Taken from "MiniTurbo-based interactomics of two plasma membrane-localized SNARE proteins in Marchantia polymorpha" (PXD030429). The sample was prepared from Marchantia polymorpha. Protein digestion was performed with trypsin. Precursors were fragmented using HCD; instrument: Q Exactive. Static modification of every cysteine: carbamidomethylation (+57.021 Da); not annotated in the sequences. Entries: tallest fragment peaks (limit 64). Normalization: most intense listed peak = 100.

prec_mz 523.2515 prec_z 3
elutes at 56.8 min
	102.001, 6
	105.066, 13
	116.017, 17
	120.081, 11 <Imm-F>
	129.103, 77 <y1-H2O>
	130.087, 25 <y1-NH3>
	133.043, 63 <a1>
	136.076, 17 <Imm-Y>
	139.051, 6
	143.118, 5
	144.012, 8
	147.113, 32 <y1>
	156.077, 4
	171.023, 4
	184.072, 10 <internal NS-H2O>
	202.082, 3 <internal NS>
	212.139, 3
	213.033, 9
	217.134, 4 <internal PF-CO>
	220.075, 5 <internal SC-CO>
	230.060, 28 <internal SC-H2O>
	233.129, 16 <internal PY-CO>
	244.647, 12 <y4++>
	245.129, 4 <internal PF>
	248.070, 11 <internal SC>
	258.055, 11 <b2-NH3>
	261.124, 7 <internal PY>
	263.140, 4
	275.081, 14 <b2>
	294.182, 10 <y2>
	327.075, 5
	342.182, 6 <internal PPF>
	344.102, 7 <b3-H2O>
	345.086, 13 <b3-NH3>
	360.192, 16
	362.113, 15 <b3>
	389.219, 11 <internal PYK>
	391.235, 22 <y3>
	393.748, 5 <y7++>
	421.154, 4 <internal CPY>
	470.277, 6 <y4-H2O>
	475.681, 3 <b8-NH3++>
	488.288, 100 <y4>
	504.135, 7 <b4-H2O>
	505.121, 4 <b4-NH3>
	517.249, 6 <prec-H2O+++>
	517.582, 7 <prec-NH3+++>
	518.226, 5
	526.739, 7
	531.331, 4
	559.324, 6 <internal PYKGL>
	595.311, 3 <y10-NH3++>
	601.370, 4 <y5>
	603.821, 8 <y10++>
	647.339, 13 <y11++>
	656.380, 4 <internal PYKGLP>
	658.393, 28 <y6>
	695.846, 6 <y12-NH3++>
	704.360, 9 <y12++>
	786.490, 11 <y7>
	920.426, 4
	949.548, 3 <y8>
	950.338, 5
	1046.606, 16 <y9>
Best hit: CNSCPYKGLPPFK
Match probability: 0.99
Modifications: only the fixed ones
Molecular formula: C70H106N18O19S2
Theoretical neutral mass: 1566.7323 Da
Precursor error: +0.2 ppm
Share of listed intensity explained: 85%
Backbone bonds with an ion: 12 of 12
Species: Marchantia polymorpha
Neutral mass: 1566.733 Da
Order not fixed by the main ion series: none